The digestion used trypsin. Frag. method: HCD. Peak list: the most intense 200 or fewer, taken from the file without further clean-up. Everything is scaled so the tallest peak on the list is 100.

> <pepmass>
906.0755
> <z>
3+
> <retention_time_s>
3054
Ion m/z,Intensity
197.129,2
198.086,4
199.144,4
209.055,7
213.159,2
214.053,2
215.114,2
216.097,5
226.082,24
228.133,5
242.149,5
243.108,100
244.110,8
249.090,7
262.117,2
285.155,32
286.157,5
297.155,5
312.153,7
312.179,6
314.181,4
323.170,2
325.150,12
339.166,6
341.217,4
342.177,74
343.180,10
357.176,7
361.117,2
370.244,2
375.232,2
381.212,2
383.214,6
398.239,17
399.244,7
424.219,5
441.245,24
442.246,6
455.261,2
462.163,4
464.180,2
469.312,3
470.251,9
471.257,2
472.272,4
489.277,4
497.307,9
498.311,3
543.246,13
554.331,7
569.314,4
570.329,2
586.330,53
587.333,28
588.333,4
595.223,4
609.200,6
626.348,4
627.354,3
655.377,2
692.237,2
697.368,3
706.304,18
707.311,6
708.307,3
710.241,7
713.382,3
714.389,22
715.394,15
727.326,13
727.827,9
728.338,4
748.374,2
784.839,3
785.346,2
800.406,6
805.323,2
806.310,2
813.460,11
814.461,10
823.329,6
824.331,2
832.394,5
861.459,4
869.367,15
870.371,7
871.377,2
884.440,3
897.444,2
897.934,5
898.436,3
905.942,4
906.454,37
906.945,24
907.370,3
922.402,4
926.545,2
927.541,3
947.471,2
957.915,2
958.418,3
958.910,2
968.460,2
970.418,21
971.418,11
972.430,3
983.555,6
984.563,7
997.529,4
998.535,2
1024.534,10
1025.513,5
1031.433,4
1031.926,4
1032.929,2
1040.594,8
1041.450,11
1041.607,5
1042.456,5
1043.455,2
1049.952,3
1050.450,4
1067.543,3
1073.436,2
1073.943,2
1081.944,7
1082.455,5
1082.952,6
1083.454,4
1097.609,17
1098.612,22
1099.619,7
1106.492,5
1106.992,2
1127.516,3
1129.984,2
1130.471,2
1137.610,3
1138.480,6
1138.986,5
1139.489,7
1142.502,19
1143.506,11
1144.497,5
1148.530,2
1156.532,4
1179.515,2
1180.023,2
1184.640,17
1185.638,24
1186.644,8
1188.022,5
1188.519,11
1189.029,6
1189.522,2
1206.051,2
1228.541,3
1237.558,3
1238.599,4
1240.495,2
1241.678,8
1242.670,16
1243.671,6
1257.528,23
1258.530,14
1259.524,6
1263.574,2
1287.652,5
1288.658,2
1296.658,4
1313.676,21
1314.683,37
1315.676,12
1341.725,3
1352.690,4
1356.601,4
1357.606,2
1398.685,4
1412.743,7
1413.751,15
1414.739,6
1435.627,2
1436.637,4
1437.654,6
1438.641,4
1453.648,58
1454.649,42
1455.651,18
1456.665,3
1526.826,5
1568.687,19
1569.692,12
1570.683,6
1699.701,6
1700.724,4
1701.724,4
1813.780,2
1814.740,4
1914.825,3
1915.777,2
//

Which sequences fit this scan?
NQVVLTM[+15.9949]TNMDPVDTATYYC[+57.0215]AHR, probable, 90%; or NQVVLTMTNM[+15.9949]DPVDTATYYC[+57.0215]AHR, unlikely, 5%

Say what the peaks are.
243.108	b2
342.177	b3
1453.648	y12
1454.649	y12 iso1
226.082	b2-NH3
441.245	b4
1257.528	y10
970.418	y7
1142.502	y9
1568.687	y13
706.304	y5
1455.651	y12 iso2
869.367	y6
1258.530	y10 iso1
727.326	y12++
543.246	y4
1569.692	y13 iso1
325.150	b3-NH3
1041.450	y8
1143.506	y9 iso1
971.418	y7 iso1
1188.519	y20++ iso1
343.180	b3 iso1
727.827	y12++ iso1
244.110	b2 iso1
554.331	b5
870.371	y6 iso1
312.153	internal DPV
249.090	internal TM[+15.9949]
1081.944	y18++
1139.489	y19++ iso2
1138.480	y19++
1699.701	y14
312.179	y2
383.214	y3
707.311	y5 iso1
1082.952	y18++ iso2
1570.683	y13 iso2
1189.029	y20++ iso2
1259.524	y10 iso2
442.246	b4 iso1
1188.022	y20++
424.219	b4-NH3
1082.455	y18++ iso1
1106.492	y19-CH4SO++
228.133	internal QV
1042.456	y8 iso1
216.097	internal TN
1138.986	y19++ iso1
462.163	internal TNMD
1031.433	y17++
198.086	internal TN-H2O
1436.637	y12-NH3
1050.450	y18-CH4SO++ iso1
1083.454	y18++ iso3
199.144	internal VV
1031.926	y17++ iso1
1356.601	y11
314.181	a3
972.430	y7 iso2
1049.952	y18-CH4SO++
958.418	y16++ iso1
1914.825	y16
1228.541	y21-H2O++
784.839	y13++
1237.558	y21++
1456.665	y12 iso3
1180.023	y20-NH3++ iso1
1813.780	y15
1435.627	y12-H2O
871.377	y6 iso2
1106.992	y19-CH4SO++ iso1
1073.943	y18-NH3++ iso1
1189.522	y20++ iso3
1129.984	y19-NH3++
197.129	internal PV
1043.455	y8 iso2
1240.495	y10-NH3
361.117	internal NMD
464.180	internal TM[+15.9949]TN
1179.515	y20-NH3++
1357.606	y11 iso1
1263.574	b11
215.114	a2
213.159	internal VL
655.377	b6
957.915	y16++
1148.530	b10
785.346	y13++ iso1
1073.436	y18-NH3++

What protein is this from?
Immunoglobulin heavy variable 2-5 (IGHV2-5, P01817), residues 97 to 119.

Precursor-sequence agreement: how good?
theoretical_mz=906.0770; error=-1.6 ppm.

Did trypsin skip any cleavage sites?
No.